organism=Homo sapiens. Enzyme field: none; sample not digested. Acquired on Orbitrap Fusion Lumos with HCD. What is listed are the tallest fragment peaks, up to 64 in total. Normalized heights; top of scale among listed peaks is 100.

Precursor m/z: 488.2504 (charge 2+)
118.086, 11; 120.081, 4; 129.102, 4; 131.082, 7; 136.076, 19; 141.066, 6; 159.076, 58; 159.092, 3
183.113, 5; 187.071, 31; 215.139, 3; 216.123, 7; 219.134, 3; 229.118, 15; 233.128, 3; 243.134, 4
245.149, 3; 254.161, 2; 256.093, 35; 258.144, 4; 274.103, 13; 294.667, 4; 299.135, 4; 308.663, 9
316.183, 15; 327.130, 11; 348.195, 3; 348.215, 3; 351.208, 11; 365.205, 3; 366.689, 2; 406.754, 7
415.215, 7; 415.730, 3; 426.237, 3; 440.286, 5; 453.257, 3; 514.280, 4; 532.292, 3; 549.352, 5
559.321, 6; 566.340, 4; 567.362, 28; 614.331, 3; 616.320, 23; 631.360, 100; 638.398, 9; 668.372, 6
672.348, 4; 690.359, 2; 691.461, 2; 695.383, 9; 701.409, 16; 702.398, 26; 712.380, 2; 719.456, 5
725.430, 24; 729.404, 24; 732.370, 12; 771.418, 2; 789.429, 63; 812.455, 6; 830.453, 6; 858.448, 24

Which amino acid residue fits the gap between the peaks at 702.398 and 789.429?
The interval measures 87.031 and matches serine (S), residue mass 87.032.

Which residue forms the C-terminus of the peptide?
The residue is valine (V).

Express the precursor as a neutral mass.
Evaluating 2 × (m/z − 1.00728) gives 974.486 Da.

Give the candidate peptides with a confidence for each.
DASAPRLM[Oxidation]V - 0.99

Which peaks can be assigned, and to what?
118.086 y1 +V | 631.360 y5 | 316.183 y5(2+) | 702.398 y6 +A | 789.429 y7 +S | 187.071 b2 +DA | 274.103 b3 +S | 567.362 y5-CH4SO | 614.331 y5-NH3 | 638.398 y6-CH4SO | 725.430 y7-CH4SO | 771.418 y7-H2O | 256.093 b3-H2O | 327.130 b4-H2O | 159.076 a2 | 254.161 int. PR | 514.280 int. PRLM[Oxidation]

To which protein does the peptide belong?
Cold shock domain-containing protein E1 (CSDE1, O75534), residues 764 to 772.

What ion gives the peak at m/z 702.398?
m/z 702.398, ion y6, the last 6 residues (APRLMV), charge 1+.

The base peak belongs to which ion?
m/z 631.360: y5, the last 5 residues (PRLMV), charge 1+.